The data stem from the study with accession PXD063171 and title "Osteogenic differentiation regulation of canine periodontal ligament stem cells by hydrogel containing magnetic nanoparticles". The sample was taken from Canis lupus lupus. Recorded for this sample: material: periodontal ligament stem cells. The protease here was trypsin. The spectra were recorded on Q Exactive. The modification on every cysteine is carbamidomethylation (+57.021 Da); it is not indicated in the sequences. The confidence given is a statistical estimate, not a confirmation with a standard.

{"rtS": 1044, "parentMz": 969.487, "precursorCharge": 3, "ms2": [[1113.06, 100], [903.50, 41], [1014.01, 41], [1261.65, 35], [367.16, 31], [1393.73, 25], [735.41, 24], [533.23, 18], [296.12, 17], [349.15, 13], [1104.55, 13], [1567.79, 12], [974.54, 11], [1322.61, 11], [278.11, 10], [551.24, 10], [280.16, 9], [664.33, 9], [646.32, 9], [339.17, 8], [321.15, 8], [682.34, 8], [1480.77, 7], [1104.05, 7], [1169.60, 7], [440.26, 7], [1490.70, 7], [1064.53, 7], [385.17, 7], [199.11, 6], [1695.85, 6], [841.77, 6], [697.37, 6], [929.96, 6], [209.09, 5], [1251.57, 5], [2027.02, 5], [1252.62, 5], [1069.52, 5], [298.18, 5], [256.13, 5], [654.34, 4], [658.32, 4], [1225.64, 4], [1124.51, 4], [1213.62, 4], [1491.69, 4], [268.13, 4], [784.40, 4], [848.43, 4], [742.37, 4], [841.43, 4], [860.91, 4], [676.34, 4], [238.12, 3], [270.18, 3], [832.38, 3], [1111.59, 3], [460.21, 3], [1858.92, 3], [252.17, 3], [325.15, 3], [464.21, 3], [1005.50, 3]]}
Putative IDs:
- EPSAPSIPTPAYQSSPAGGHAPAPPTPAPR, confident
PTMs: none; Matched intensity: 78%; Bonds covered: 16 of 29; Protein's organism: Canis lupus; Order not shown by the fragments: E1-A4, P5-S6, P10-A11, P16-A17, P22-A23, P24-T26, P27-R30
Labelled peaks:
199.11: a2
209.09: b2-H2O
238.12: int(PSA-H2O)
256.13: int(PSA)
280.16: int(PSI-H2O)
296.12: b3-H2O
298.18: int(PSI)
367.16: b4-H2O
385.17: b4
440.26: y4
464.21: b5-H2O
551.24: b6-H2O
654.34: a7
658.32: int(PTPAYQ)
664.33: b7-H2O
682.34: b7
697.37: y15 2+
735.41: y7
784.40: y17 2+
848.43: y18 2+
903.50: y9
929.96: y19 2+
974.54: y10
1014.01: y21 2+
1064.53: y22 2+
1104.05: y23-H2O 2+
1104.55: y23-NH3 2+
1111.59: y11
1113.06: y23 2+
1169.60: y24 2+
1225.64: y13
1261.65: y26 2+
1322.61: b13-NH3
1393.73: y15
1480.77: y16
1567.79: y17
1695.85: y18
1858.92: y19
2027.02: y21